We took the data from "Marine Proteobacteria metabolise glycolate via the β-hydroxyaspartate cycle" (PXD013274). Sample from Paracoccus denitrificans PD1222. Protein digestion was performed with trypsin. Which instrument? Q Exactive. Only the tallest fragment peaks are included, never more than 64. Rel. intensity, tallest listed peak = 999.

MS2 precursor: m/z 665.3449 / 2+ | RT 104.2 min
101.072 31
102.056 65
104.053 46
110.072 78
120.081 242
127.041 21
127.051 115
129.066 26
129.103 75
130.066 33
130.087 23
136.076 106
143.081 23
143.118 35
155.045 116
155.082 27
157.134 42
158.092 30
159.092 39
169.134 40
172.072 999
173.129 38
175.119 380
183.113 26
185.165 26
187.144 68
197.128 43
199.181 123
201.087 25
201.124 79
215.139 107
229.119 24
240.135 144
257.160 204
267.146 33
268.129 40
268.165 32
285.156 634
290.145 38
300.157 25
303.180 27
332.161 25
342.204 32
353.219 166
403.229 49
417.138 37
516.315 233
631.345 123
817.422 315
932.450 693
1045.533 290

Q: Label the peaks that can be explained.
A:
m/z 175.119: y1
m/z 290.145: y2
m/z 403.229: y3
m/z 516.315: y4
m/z 631.345: y5
m/z 817.422: y6
m/z 932.450: y7
m/z 1045.533: y8
m/z 172.072: b2
m/z 285.156: b3
m/z 158.092: y1-NH3
m/z 155.045: b2-NH3
m/z 267.146: b3-H2O
m/z 268.129: b3-NH3
m/z 257.160: a3
m/z 201.124: int. ID-CO
m/z 229.119: int. ID
m/z 342.204: int. LID
m/z 417.138: int. DWD
m/z 159.092: imm(W)

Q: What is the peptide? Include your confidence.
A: GNLIDWDLLDR
Confidence: 99%

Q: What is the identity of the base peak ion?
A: The ion b2 gives the peak at m/z 172.072; it corresponds to the first 2 residues (GN), charge 1+.